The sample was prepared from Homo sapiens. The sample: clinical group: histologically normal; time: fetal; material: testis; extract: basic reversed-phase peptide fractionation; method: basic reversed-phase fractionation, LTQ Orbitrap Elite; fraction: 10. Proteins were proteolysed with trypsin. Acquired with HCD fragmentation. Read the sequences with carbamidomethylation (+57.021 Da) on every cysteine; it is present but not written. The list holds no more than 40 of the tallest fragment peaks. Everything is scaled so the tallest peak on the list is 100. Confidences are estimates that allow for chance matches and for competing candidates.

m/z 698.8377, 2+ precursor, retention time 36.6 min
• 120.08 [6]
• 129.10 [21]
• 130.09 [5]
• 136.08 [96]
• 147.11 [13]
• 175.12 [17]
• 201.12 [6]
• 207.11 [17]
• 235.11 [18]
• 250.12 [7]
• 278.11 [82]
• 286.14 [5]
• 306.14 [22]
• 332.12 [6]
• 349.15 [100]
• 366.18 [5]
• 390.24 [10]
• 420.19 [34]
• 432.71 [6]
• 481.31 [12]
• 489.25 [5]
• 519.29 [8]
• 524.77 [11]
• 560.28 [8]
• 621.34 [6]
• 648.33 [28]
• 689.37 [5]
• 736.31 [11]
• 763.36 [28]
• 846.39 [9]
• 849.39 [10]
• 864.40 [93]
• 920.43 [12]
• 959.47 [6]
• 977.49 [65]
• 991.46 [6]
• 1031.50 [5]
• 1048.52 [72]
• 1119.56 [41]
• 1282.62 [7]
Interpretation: (carb)-AYAALTDEESRK, secure
Modifications: carbamylation on the N-terminus | Bonds covered: 10 of 11 | Protein: Translocation protein SEC63 homolog (SEC63, Q9UGP8) | Residues the ladder does not order: S10-R11
Ion assignments:
y1: 147.11
y3: 390.24
y4: 519.29
y5: 648.33
y6: 763.36
y7: 864.40
y7++: 432.71
y8: 977.49
y8++: 489.25
y9: 1048.52
y9++: 524.77
y10: 1119.56
y10++: 560.28
y11: 1282.62
b2: 278.11
b3: 349.15
b4: 420.19
y1-H2O: 129.10
y1-NH3: 130.09
y7-H2O: 846.39
y8-H2O: 959.47
y9-NH3: 1031.50
a2: 250.12
int(YA-CO): 207.11
int(YA): 235.11
int(YAA): 306.14
Y immonium: 136.08